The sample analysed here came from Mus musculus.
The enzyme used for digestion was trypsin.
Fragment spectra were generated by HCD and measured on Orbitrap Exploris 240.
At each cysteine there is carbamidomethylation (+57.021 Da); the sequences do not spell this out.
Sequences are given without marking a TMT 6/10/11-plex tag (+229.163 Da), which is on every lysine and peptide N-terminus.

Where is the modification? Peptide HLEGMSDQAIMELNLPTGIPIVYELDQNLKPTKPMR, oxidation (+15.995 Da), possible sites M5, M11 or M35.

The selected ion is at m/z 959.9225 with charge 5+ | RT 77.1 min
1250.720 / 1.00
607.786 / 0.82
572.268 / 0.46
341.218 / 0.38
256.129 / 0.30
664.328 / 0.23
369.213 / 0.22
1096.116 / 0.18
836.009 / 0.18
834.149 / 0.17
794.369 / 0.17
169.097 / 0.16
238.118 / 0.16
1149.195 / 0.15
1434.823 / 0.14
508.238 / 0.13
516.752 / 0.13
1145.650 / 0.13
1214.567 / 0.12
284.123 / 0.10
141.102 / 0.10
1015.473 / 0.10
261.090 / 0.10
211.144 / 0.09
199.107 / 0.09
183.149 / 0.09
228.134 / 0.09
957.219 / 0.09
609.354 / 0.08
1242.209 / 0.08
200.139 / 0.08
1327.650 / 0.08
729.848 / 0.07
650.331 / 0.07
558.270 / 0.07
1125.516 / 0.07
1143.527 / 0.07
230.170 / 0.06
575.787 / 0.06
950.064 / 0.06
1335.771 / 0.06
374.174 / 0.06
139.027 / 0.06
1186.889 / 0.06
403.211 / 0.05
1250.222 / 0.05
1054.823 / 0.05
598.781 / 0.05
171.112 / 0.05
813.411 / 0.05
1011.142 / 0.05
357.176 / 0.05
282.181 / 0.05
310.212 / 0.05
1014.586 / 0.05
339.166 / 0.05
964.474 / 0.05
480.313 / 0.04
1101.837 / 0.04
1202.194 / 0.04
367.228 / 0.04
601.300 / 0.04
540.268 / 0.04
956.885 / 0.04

The signal assigned to b(8)^2 at 572.268, b(9)^2 at 607.786 and b(10)^2 at 664.328 is compatible with M5 and not with M11. The modification must be on M5, not on M35, to fit b(8)^2 at 572.268, b(9)^2 at 607.786 and y(17)^2 at 1250.720. Site assignment: M5 (HLEGM(ox)SDQAIMELNLPTGIPIVYELDQNLKPTKPMR).

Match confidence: 99%
Interpreted peaks: {"y(17)^2": 1250.720, "b(9)^2": 607.786, "b(8)^2": 572.268, "LNL internal": 341.218, "PTG internal": 256.129, "b(10)^2": 664.328, "LPTG internal": 369.213, "y(14)^2": 1096.116, "y(10)^2": 836.009, "y(17)^3": 834.149, "b(12)^2": 794.369, "PTG-H2O internal": 238.118, "y(21)^2": 1434.823, "b(7)^2": 508.238, "y(15)^2": 1145.650, "b(9)": 1214.567, "b(7)": 1015.473, "ME internal": 261.090, "LP internal": 211.144, "PT internal": 199.107, "LP-CO internal": 183.149, "LN internal": 228.134, "y(21)^3 isotope": 957.219, "b(3)": 609.354, "y(17)-NH3^2": 1242.209, "LN-CO internal": 200.139, "b(10)": 1327.650, "b(11)^2": 729.848, "b(8)-H2O": 1125.516, "b(8)": 1143.527, "intact tag": 230.170, "y(12)^2": 950.064, "y(19)^2": 1335.771, "IME internal": 374.174, "y(3)": 403.211, "b(9)-H2O^2": 598.781, "GI internal": 171.112, "b(5)": 813.411, "ELN internal": 357.176, "PIV internal": 310.212, "y(13)^2": 1014.586, "ELN-H2O internal": 339.166, "b(15)^2": 964.474, "b(2)": 480.313, "y(16)^2": 1202.194, "b(1)": 367.228, "y(21)^3": 956.885}